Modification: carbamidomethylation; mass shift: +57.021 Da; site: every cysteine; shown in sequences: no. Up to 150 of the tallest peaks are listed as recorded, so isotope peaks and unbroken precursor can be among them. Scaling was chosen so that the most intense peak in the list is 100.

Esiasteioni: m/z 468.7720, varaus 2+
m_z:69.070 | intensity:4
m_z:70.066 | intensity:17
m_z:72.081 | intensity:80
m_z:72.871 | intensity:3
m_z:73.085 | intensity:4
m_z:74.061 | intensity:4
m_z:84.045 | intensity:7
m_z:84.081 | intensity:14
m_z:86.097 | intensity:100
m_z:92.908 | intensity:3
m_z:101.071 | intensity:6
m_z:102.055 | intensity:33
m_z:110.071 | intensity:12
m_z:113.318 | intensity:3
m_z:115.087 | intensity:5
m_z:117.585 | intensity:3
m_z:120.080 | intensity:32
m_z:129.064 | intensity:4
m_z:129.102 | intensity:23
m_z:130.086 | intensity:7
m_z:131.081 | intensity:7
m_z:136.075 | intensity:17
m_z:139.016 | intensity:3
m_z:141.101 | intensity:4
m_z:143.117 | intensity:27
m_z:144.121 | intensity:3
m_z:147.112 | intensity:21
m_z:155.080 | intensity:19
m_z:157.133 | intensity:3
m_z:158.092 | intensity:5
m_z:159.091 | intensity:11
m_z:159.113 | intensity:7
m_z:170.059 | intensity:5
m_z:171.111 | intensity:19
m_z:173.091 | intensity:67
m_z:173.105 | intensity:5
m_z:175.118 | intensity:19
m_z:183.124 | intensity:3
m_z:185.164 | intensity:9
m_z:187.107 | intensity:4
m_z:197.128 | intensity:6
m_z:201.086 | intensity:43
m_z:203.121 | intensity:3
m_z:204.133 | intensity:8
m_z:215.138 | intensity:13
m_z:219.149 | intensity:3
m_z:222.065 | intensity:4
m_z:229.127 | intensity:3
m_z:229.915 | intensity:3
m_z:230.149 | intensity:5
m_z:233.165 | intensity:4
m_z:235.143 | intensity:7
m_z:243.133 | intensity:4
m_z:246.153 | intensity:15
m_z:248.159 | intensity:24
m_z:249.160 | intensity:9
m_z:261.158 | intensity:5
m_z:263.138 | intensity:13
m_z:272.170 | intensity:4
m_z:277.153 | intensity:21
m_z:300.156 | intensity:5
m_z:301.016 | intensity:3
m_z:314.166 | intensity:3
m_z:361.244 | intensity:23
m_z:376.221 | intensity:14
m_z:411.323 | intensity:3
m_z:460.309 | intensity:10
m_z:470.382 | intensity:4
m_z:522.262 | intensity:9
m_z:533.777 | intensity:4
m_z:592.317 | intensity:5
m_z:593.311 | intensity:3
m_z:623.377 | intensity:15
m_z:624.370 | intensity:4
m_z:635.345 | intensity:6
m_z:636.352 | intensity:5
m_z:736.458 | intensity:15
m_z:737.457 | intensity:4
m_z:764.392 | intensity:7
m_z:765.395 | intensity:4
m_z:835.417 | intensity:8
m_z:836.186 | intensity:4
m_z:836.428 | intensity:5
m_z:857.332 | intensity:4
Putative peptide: AEIYVLTK
Posterior probability: 99%
Modified residues: none
Calculated monoisotopic mass: 935.5328 Da
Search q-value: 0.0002
From protein: Elongation factor Tu (tufB, A0A0K2G9S8)
Residues: 314-321
Organism: Nitrospira moscoviensis
Neutral mass: 935.529 Da
What each peak is: 86.10: imm. L/I, 72.08: imm. V, 173.09: a2, 201.09: b2, 102.06: imm. E, 248.16: y2, 361.24: y3, 129.10: y1-H2O, 147.11: y1, 277.15: internal IY, 136.08: imm. Y, 736.46: y6, 623.38: y5, 84.08: imm. K-NH3, 376.22: internal IYV, 263.14: internal YV, 215.14: internal LT, 460.31: y4, 249.16: internal IY-CO, 235.14: internal YV-CO, 84.05: imm. E-H2O, 130.09: y1-NH3, 197.13: internal LT-H2O, 230.15: y2-H2O, 73.09: imm. V isotope, 737.46: y6 isotope, 74.06: imm. T, 243.13: internal EI, 314.17: b3

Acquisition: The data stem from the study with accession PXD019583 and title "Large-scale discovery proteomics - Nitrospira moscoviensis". The sample analysed here came from Nitrospira moscoviensis. Conditions of this sample: run type: fraction series; strain: M-1; genome: NZ_CP011801.1; material: cells; medium: NOB mineral salts medium with nitrite; setting: membrane bioreactor, steady state; extract: soluble protein fraction, high pH reversed-phase fractionated; fraction: high pH fraction 5. Peptides were generated by digestion with trypsin. Measured on Q Exactive.